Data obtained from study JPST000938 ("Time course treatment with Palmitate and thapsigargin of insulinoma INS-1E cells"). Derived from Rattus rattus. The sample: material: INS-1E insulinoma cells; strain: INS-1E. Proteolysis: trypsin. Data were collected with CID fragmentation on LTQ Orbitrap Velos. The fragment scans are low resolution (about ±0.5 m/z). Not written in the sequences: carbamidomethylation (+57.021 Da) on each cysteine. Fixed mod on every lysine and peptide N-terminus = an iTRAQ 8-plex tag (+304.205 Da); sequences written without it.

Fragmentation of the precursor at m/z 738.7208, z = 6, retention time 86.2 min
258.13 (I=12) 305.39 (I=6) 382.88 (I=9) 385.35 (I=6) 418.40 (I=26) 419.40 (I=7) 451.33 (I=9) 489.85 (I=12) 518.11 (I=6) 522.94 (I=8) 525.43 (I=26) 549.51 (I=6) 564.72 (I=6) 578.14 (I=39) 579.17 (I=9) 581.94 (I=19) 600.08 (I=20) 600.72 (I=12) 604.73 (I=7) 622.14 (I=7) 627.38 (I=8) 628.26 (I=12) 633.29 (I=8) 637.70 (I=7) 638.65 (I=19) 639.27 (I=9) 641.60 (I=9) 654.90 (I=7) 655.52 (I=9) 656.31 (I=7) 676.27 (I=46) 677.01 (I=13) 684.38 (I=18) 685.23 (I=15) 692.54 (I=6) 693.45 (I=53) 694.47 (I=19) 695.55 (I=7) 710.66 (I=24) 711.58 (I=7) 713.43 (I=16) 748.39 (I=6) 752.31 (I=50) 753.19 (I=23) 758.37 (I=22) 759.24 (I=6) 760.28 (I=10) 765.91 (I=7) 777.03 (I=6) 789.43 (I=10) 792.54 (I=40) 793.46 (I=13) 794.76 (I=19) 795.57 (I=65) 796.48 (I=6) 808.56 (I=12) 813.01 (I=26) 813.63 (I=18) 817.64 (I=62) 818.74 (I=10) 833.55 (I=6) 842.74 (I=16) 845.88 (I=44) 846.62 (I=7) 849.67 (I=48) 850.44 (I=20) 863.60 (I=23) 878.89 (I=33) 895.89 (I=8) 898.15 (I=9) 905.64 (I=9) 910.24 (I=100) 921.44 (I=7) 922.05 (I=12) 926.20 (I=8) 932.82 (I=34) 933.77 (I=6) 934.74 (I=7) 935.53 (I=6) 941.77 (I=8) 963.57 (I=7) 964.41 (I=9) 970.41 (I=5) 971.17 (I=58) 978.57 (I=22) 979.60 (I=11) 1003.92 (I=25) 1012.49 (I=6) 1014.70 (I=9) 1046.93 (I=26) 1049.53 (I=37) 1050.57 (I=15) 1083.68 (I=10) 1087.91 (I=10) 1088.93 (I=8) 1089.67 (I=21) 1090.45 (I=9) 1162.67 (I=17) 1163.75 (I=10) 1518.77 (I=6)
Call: LCDVGEAIQEVM(ox)ESYEVEIDGKTYQVKPIR, probability 90%
Modifications: oxidation on M12 | Molecular formula: C173[13C]21H316N47[15N]3O62S2 | Error: -8.0 ppm | Share of listed intensity explained: 35% | Backbone bonds with an ion: 16 of 29 | Order taken from the database: C2-D3, G5-E6, M12-E13, S14-Y15, V17-K22, T23-Y24, Q25-V26, P28-R30
Fragment matches: 795.57 is y15^3 | 817.64 is y4 | 693.45 is b3 | 849.67 is b5 or y16^3 | 792.54 is b4 | 1049.53 is b7 | 878.89 is y17^3 | 1046.93 is y21^3 | 418.40 is b1 | 1003.92 is y20^3 | 978.57 is b6 | 1089.67 is y22^3 | 694.47 is b3+i | 1162.67 is b8 | 1050.57 is b7+i | 793.46 is b4+i | 979.60 is b6+i | 1087.91 is b16^2 | 818.74 is y4+i | 1163.75 is b8+i | 898.15 is b13^2 | 522.94 is y6^2 | 419.40 is b1+i | 654.90 is y8^2 | 385.35 is y3 | 1518.77 is b11